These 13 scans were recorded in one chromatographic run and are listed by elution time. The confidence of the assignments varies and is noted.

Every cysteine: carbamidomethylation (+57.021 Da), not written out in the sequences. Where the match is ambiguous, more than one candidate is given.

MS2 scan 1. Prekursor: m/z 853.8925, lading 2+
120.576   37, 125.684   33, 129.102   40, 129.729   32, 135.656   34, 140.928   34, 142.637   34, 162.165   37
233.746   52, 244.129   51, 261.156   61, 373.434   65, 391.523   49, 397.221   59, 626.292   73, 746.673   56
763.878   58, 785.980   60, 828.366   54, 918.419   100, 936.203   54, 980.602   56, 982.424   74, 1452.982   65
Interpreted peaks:
y2: 261.156
y9: 982.424
b6: 626.292
y1-H2O: 129.102
y2-NH3: 244.129
Proposed peptide: ISSSNHVGNSM[+15.9949]TSQNK, probability 60%

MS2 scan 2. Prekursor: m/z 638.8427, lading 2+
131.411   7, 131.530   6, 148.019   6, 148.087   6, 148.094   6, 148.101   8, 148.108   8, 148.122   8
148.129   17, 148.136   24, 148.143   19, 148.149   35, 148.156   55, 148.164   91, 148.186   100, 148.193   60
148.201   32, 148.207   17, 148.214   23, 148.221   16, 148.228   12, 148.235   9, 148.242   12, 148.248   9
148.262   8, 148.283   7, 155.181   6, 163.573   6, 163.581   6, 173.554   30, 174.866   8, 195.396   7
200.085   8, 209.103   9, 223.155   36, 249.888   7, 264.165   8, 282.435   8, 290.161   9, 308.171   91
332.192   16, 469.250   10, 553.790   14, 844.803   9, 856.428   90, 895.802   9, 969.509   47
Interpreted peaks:
y3: 332.192
y4: 469.250
y8: 856.428
y9: 969.509
y10^2: 553.790
b3: 308.171
b3-H2O: 290.161
Proposed peptide: VAHISQTAHGQK, probability 90%
Bond coverage: 5 of 11

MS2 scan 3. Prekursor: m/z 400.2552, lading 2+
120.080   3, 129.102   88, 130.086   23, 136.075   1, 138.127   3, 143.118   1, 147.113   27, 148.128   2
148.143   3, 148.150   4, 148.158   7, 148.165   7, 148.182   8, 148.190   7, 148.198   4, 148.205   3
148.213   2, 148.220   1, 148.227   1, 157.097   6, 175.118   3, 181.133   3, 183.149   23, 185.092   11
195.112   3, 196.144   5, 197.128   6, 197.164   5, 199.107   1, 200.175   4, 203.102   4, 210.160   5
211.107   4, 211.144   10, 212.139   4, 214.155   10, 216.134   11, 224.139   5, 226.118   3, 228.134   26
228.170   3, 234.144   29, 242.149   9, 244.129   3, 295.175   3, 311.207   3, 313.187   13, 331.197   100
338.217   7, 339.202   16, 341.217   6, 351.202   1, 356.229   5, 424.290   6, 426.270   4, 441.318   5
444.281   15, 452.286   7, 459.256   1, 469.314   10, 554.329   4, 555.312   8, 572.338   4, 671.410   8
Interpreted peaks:
y1: 147.113
y2: 234.144
y3: 331.197
y4: 444.281
y5: 572.338
y6: 671.410
b2: 228.170
b3: 356.229
b4: 469.314
y1-H2O: 129.102
y1-NH3: 130.086
y2-H2O: 216.134
y3-H2O: 313.187
y4-H2O: 426.270
y5-H2O: 554.329
y5-NH3: 555.312
b2-H2O: 210.160
b2-NH3: 211.144
b3-H2O: 338.217
b3-NH3: 339.202
b4-NH3: 452.286
a2: 200.175
a4: 441.318
PS-CO internal: 157.097
PS internal: 185.092
QL-CO internal: 214.155
VQ internal: 228.134
QL internal: 242.149
VQL internal: 341.217
Proposed peptide: KVQLPSK, probability 99%
Bond coverage: 6 of 6

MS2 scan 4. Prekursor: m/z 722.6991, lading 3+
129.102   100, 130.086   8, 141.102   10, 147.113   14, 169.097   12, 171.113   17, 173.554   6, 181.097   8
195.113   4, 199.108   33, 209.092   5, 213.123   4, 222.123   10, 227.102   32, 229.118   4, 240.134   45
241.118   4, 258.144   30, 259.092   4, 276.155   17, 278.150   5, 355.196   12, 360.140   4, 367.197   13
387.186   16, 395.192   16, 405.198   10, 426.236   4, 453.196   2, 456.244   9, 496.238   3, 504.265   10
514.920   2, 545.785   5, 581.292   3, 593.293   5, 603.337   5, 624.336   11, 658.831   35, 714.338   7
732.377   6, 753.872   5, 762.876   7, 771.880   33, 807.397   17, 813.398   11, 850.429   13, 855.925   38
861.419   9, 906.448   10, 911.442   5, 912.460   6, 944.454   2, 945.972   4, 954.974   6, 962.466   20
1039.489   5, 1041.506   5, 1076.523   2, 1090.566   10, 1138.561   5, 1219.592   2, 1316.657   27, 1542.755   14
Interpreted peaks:
y1: 147.113
y2: 276.155
y3: 405.198
y4: 504.265
y5: 603.337
y6: 732.377
y7: 861.419
y8: 962.466
y9: 1090.566
y9^2: 545.785
y11: 1316.657
y11^2: 658.831
y13: 1542.755
y13^2: 771.880
y14^2: 807.397
y15^2: 855.925
y16^2: 906.448
y17^2: 954.974
b2: 258.144
b3: 355.196
b4: 456.244
b6: 624.336
b8: 850.429
b10: 1076.523
b17^2: 945.972
y1-H2O: 129.102
y1-NH3: 130.086
y3-H2O: 387.186
y8-H2O: 944.454
y13-H2O^2: 762.876
b2-H2O: 240.134
b2-NH3: 241.118
b3-H2O^2: 169.097
PT-CO internal: 171.113
PT-H2O internal: 181.097
PT internal: 199.108
EP-H2O internal: 209.092
EP internal: 227.102
EV internal: 229.118
EE internal: 259.092
TEE internal: 360.140
PTPA internal: 367.197
PAPE internal: 395.192
PEPE internal: 453.196
PEPEK internal: 581.292
PTPAPE internal: 593.293
Proposed peptide: KEPTPAPEPEKTEEVVEEK, probability 99%
Bond coverage: 15 of 18

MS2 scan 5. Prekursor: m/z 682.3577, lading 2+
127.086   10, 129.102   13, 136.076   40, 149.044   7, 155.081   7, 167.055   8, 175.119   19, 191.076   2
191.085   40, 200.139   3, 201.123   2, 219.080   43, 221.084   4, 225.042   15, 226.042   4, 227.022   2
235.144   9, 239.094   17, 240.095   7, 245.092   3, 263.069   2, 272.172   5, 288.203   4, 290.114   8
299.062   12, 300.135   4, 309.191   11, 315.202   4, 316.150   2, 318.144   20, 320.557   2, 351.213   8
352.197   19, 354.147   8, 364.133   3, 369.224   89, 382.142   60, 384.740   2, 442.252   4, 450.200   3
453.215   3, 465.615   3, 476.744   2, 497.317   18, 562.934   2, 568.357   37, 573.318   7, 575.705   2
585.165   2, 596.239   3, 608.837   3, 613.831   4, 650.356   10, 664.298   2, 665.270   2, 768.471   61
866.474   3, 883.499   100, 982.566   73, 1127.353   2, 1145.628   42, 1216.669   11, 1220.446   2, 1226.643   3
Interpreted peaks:
y1: 175.119
y2: 272.172
y3: 369.224
y4: 497.317
y5: 568.357
y7: 768.471
y7^2: 384.740
y8: 883.499
y8^2: 442.252
y9: 982.566
y10: 1145.628
y10^2: 573.318
y11: 1216.669
y11^2: 608.837
b2: 219.080
b3: 382.142
b5: 596.239
y3-H2O: 351.213
y3-NH3: 352.197
y8-NH3: 866.474
b2-CH4SO: 155.081
b3-CH4SO: 318.144
b3-H2O: 364.133
a2: 191.085
a3: 354.147
prec-CH4SO^2: 650.356
AK internal: 200.139
SI internal: 201.123
DSI internal: 316.150
imm(Y): 136.076
Proposed peptide: M[+15.9949]AYVDSIAKPPR, probability 99%
Bond coverage: 10 of 11

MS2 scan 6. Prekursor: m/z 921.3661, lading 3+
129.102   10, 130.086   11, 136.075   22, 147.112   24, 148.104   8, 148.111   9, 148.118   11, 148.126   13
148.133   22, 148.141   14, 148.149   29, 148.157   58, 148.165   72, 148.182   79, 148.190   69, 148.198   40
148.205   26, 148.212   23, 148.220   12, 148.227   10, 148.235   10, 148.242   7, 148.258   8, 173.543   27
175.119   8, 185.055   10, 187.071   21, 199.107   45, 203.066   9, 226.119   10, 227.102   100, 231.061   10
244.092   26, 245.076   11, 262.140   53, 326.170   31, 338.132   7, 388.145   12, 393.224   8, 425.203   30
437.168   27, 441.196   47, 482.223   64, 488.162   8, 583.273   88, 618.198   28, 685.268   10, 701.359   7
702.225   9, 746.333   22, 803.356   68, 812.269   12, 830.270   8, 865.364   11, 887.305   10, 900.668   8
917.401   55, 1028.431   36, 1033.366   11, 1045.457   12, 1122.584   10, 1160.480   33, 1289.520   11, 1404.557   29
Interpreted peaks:
y1: 147.112
y2: 262.140
y3: 425.203
y4: 482.223
y5: 583.273
y6: 746.333
y7: 803.356
y8: 917.401
y9: 1045.457
y10: 1160.480
y11: 1289.520
y12: 1404.557
y15^2: 865.364
b2: 231.061
b6: 618.198
b11: 1033.366
y1-H2O: 129.102
y1-NH3: 130.086
y9-NH3: 1028.431
b7-NH3: 702.225
b9-NH3: 830.270
b10-NH3: 887.305
a2: 203.066
GE internal: 187.071
EP-CO internal: 199.107
EP internal: 227.102
NE internal: 244.092
DE internal: 245.076
PEV internal: 326.170
SGNE internal: 388.145
TGYD internal: 437.168
PEVD internal: 441.196
DEDQ internal: 488.162
PEVDED internal: 685.268
imm(Y): 136.075
Proposed peptide: DDSGNETGAGEPEVDEDQNGYTGYDK, probability 99%
Bond coverage: 15 of 25

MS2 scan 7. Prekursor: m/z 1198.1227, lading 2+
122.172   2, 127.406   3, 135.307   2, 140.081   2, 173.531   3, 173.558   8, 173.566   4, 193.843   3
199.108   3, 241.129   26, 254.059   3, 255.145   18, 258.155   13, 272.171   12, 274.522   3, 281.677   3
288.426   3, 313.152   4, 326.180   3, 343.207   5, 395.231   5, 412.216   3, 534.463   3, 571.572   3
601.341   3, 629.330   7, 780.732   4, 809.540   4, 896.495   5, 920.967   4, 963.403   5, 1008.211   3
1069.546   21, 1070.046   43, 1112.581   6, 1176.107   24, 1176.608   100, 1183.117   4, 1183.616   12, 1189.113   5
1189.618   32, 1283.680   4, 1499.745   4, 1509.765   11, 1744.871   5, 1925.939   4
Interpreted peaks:
y2: 272.171
y3: 343.207
y10: 896.495
y14: 1283.680
y16: 1509.765
y22^2: 1069.546
b2: 258.155
b10: 1112.581
b14: 1499.745
y2-NH3: 255.145
y3-NH3: 326.180
b2-NH3: 241.129
prec-H2O^2: 1189.113
prec-NH3^2: 1189.618
PPSL internal: 395.231
PTAAA internal: 412.216
PPSLFS internal: 629.330
y22^2 13C: 1070.046
Proposed peptide: TRPPSLFSPENATTPTAAAAAAPR, probability 90%
Bond coverage: 6 of 23

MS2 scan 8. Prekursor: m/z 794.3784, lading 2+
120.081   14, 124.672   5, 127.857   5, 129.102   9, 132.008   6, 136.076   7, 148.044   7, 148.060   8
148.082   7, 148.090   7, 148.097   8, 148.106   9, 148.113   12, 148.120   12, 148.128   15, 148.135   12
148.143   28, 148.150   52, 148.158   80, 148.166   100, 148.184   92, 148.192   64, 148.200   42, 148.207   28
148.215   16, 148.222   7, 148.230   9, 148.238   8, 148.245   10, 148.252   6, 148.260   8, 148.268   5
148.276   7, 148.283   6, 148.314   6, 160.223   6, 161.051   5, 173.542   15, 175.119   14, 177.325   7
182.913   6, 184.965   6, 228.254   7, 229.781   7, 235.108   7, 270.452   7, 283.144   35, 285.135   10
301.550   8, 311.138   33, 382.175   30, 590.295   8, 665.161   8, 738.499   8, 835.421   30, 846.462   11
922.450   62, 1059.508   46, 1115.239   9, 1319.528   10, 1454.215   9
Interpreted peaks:
y1: 175.119
y6: 835.421
y7: 922.450
y8: 1059.508
b2: 311.138
b3: 382.175
a2: 283.144
imm(F): 120.081
imm(Y): 136.076
Proposed peptide: FYAFHSFTQFHR, probability 99%
Bond coverage: 6 of 11

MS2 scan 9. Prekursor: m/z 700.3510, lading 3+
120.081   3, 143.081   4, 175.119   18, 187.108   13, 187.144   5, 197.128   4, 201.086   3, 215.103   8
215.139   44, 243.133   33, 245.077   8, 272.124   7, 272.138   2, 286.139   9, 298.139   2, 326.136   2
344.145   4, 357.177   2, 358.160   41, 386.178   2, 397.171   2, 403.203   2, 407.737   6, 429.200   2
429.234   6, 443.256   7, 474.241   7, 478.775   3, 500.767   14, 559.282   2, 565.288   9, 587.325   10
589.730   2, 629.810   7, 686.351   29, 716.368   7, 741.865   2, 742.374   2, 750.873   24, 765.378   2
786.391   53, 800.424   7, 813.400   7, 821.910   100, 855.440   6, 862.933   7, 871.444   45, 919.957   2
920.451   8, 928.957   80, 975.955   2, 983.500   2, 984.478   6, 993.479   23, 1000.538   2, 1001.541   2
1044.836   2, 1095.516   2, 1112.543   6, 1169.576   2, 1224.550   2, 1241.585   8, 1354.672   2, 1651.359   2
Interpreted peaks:
y1: 175.119
y3: 403.203
y4: 474.241
y5: 587.325
y6: 716.368
y8^2: 500.767
y9^2: 565.288
y10^2: 629.810
y11^2: 686.351
y12^2: 750.873
y13^2: 786.391
y14^2: 821.910
y15^2: 871.444
y16^2: 928.957
y17^2: 993.479
b2: 243.133
b3: 358.160
b14^2: 813.400
y2-NH3: 272.138
y3-NH3: 386.178
y7-NH3: 855.440
y8-NH3: 983.500
y9-NH3: 1112.543
y10-NH3: 1241.585
y11-NH3: 1354.672
y12-H2O^2: 741.865
y15-NH3^2: 862.933
y16-H2O^2: 919.957
y16-NH3^2: 920.451
y17-H2O^2: 984.478
a2: 215.139
AA internal: 143.081
DV-CO internal: 187.108
AE internal: 201.086
DV internal: 215.103
ED internal: 245.077
AAE internal: 272.124
DVA internal: 286.139
EDV-H2O internal: 326.136
EDV internal: 344.145
DVAA internal: 357.177
Proposed peptide: LEDVAAELEEQRELANNR, probability 99%
Bond coverage: 15 of 17

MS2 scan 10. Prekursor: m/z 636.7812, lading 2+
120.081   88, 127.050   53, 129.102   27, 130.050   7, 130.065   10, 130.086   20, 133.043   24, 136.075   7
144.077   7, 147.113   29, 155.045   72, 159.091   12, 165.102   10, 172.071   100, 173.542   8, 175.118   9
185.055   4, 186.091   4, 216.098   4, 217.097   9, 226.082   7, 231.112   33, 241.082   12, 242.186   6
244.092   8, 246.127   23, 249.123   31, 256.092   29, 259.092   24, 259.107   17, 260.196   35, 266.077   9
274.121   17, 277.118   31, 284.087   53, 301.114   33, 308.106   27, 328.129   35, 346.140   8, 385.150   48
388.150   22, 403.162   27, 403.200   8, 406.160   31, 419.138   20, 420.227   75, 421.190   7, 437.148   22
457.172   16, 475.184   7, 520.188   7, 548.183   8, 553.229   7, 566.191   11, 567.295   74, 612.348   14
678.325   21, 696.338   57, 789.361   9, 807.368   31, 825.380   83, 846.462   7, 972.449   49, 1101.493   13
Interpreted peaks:
y1: 147.113
y2: 260.196
y3: 420.227
y4: 567.295
y5: 696.338
y6: 825.380
y7: 972.449
y8: 1101.493
b2: 172.071
b3: 301.114
y1-H2O: 129.102
y1-NH3: 130.086
y2-H2O: 242.186
y3-NH3: 403.200
y5-H2O: 678.325
y6-H2O: 807.368
b2-NH3: 155.045
b3-NH3: 284.087
a2: 144.077
NE-CO internal: 216.098
NE-H2O internal: 226.082
EE-H2O internal: 241.082
NE internal: 244.092
CL-CO internal: 246.127
EF-CO internal: 249.123
EE internal: 259.092
EF-H2O internal: 259.107
CL internal: 274.121
EF internal: 277.118
FC internal: 308.106
EFE-H2O internal: 388.150
EFE internal: 406.160
EFC-H2O internal: 419.138
FCL internal: 421.190
EFC internal: 437.148
FEEF internal: 553.229
EEFC internal: 566.191
imm(F): 120.081
imm(C(cam)): 133.043
Proposed peptide: GNEFEEFCLK, probability 99%
Bond coverage: 8 of 9

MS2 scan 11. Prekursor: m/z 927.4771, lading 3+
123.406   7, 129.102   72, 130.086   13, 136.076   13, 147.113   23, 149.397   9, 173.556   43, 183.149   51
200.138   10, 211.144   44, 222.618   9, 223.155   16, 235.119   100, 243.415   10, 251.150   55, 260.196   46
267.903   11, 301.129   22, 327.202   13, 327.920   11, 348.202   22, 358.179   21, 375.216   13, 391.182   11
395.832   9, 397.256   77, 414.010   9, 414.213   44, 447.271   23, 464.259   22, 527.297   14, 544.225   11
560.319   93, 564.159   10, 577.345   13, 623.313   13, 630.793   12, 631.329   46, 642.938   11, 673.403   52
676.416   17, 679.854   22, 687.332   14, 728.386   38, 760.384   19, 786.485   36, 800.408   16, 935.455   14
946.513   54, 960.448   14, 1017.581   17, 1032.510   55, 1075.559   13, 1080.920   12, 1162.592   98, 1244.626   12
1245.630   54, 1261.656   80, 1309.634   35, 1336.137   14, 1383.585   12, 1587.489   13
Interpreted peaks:
y1: 147.113
y2: 260.196
y3: 397.256
y4: 560.319
y5: 673.403
y6: 786.485
y7: 946.513
y8: 1075.559
y9: 1162.592
y10: 1309.634
y12^2: 760.384
b3: 327.202
b4: 464.259
b5: 577.345
b6: 676.416
b9: 1017.581
b11: 1261.656
b11^2: 631.329
b12^2: 679.854
y1-H2O: 129.102
y1-NH3: 130.086
y10-CH4SO: 1245.630
y12-CH4SO^2: 728.386
b11-NH3: 1244.626
PL-CO internal: 183.149
PL internal: 211.144
HL-CO internal: 223.155
PH internal: 235.119
HL internal: 251.150
YH internal: 301.129
PHL internal: 348.202
PLM[+15.9949] internal: 358.179
LYH internal: 414.213
PHLV internal: 447.271
LLYH internal: 527.297
imm(Y): 136.076
Proposed peptide: KTPHLVNLNEDPLM[+15.9949]SECLLYHIK, probability 99%
Bond coverage: 17 of 22; Taxon: Homo sapiens

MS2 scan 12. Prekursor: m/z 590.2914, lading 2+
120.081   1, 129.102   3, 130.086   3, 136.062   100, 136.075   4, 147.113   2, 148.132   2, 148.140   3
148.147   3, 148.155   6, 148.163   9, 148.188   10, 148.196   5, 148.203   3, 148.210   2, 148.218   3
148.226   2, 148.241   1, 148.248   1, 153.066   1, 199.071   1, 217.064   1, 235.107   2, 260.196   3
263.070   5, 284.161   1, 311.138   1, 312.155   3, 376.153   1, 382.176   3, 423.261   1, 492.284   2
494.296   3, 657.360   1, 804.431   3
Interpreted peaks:
y1: 147.113
y2: 260.196
y3: 423.261
y4: 494.296
y5: 657.360
y6: 804.431
b2: 263.070
b3: 376.153
y1-H2O: 129.102
y1-NH3: 130.086
b2-CH4SO: 199.071
b3-CH4SO: 312.155
imm(F): 120.081
imm(Y): 136.075
Proposed peptide: M[+15.9949]DLFYAYLK, probability 90%
Bond coverage: 7 of 8

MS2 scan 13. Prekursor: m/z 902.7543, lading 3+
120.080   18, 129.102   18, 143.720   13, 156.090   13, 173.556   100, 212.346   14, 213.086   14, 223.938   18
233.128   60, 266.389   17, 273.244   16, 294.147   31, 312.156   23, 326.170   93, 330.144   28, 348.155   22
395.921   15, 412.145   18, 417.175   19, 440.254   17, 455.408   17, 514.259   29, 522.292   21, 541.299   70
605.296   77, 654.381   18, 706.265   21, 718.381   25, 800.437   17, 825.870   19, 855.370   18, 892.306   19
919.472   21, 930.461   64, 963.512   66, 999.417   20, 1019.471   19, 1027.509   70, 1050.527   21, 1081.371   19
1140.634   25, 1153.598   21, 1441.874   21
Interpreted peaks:
y2: 294.147
y5: 605.296
y6: 718.381
y8: 930.461
y9: 1027.509
y9^2: 514.259
b6: 706.265
y1-H2O: 129.102
y5-CH4SO: 541.299
y6-CH4SO: 654.381
y9-CH4SO: 963.512
b4-H2O: 412.145
PDV internal: 312.156
PLD internal: 326.170
PYS-H2O internal: 330.144
PYS internal: 348.155
imm(F): 120.080
Proposed peptide: ENGEFEPLDLTPYSSPPDLPDVM[+15.9949]K, probability 90%
Bond coverage: 6 of 23

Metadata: Proteolysis: trypsin. Recorded on Orbitrap Fusion.